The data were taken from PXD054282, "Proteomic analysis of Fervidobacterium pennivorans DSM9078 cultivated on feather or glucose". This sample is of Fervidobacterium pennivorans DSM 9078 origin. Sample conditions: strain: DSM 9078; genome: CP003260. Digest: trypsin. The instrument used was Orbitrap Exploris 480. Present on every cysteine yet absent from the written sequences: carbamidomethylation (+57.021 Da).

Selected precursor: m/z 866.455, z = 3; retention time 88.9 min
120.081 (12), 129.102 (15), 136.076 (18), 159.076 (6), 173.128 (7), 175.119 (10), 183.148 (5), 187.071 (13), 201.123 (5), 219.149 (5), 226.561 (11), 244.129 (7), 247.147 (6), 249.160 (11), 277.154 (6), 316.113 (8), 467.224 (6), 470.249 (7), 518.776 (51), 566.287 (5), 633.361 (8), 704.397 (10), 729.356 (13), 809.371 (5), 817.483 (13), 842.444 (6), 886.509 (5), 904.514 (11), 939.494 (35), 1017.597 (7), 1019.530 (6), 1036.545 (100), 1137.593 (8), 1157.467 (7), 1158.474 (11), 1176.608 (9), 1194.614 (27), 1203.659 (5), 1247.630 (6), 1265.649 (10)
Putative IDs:
1) YLDKIALSIGEEAGTPPLYVYER	confident, 99%
Modifications: none | Elemental formula: C120H185N27O37 | Calculated mass: 2596.3425 Da | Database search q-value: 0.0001 | From protein: histidine kinase (Ferpe_0081, H9U9Q0) | Location: 32-54
Fragment assignments: y1 (175.119), y3 (467.224), y5 (729.356), y6 (842.444), y7 (939.494), y7^2 (470.249), y8 (1036.545), y8^2 (518.776), y9 (1137.593), y10 (1194.614), y11 (1265.649), b2 (277.154), b5 (633.361), b6 (704.397), b7 (817.483), b8 (904.514), b9 (1017.597), b11 (1203.659), y10-H2O (1176.608), y11-H2O (1247.630), b8-H2O (886.509), a2 (249.160), GT internal (159.076), LS-CO internal (173.128), GE internal (187.071), LS internal (201.123), DK internal (244.129), GEE internal (316.113), imm Y (136.076)